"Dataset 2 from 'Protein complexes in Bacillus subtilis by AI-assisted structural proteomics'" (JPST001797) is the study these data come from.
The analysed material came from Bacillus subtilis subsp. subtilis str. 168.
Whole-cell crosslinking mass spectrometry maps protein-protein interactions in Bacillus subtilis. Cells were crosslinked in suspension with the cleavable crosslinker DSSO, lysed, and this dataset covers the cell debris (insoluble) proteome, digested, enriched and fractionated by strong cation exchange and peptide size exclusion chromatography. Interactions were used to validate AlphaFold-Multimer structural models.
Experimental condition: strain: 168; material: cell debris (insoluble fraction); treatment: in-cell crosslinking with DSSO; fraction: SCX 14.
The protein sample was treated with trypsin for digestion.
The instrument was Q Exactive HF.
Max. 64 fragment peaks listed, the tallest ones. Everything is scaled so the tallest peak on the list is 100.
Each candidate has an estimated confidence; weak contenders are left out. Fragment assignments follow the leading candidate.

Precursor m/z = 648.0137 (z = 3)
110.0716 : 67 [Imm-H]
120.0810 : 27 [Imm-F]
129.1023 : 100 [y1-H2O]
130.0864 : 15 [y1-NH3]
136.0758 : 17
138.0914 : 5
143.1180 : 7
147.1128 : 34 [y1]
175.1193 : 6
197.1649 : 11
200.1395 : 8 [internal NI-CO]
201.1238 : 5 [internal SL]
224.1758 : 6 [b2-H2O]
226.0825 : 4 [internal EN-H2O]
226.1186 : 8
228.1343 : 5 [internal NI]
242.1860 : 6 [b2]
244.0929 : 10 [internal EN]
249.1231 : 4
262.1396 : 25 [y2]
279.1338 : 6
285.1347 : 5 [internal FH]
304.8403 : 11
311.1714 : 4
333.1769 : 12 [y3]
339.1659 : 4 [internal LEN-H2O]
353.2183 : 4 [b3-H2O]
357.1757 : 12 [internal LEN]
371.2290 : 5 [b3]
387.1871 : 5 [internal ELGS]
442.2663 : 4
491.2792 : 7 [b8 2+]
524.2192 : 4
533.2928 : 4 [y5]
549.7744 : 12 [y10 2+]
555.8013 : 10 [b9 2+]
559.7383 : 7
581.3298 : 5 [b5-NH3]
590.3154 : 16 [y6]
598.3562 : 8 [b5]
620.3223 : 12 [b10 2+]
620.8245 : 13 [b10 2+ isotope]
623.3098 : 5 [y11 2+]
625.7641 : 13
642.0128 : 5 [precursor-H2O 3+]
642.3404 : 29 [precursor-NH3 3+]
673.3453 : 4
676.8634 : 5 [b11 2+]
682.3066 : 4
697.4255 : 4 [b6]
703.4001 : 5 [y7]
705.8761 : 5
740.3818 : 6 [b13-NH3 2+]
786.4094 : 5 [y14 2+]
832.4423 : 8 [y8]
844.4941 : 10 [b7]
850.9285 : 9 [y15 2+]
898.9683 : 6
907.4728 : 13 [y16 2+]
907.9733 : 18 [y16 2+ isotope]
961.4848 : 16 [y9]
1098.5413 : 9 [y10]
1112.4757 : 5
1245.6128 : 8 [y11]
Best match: KLENIVFHEELGSLADK [99%]
PTMs: none; Molecular formula: C87H140N22O28; Precursor mass error: -0.8 ppm; Cleavages seen: 14 of 16; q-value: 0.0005; Organism: Bacillus subtilis; Observed mass: 1941.019 Da